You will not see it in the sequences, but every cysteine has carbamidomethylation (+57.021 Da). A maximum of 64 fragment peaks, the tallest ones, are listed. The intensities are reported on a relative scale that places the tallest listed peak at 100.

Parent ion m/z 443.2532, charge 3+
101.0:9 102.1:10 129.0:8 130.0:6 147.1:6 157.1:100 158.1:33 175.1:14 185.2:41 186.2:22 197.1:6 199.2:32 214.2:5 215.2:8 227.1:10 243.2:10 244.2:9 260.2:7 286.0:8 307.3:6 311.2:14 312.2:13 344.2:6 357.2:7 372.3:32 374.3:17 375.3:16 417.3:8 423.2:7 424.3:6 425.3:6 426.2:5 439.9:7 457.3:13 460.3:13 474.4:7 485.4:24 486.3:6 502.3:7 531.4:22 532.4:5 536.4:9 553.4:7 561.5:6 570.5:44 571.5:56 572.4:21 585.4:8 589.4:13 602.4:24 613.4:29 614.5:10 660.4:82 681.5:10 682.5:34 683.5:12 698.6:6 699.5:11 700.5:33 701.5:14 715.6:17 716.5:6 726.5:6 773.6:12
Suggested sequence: RSQLQLANLER
Match confidence: high, 99%
Modified residues: none | Chemical formula: C55H98N20O18 | Theoretical neutral mass: 1326.7368 Da | Error: +0.7 ppm | Matched intensity: 33% | Bond coverage: 7 of 10 | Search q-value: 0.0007 | Protein: Uncharacterized protein (TGME49_268830, S8F0X4) | Position in protein: 280-290 | Protein's organism: Toxoplasma gondii
Peak labels:
157.1: y1-H2O+
372.3: b3+
613.4: b5+
602.4: y5+
485.4: b4+
531.4: y4+
715.6: y6+
175.1: y1+
457.3: a4+
243.2: b4++
614.5: b5+ M+1
585.4: y5-NH3+ or a5+
417.3: y3+
716.5: y6+ M+1
726.5: b6+
344.2: a3+
486.3: b4+ M+1
307.3: b5++
532.4: y4+ M+1

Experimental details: The sample analysed here came from Toxoplasma gondii. Proteolysis was carried out with trypsin. Instrument = Orbitrap Eclipse. Fragment m/z values are accurate only to about 0.5.